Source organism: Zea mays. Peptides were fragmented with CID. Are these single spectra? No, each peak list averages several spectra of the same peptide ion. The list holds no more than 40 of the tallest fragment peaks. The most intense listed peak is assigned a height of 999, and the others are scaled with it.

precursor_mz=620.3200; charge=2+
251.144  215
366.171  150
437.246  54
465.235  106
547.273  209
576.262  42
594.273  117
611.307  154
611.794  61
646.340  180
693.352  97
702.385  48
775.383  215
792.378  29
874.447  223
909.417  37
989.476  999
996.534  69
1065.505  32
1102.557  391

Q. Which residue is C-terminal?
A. Arginine, R.

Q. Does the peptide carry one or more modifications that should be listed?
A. No modifications to list.

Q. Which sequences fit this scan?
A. HLDVEVSGLDR
P(correct): 99%

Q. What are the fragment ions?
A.
547.273,y5
646.340,y6
775.383,y7
874.447,y8
989.476,y9
1102.557,y10
251.144,b2
366.171,b3
465.235,b4
594.273,b5
693.352,b6
1065.505,b10
576.262,b5-H2O
437.246,a4
611.307,prec-H2O 2+
611.794,prec-NH3 2+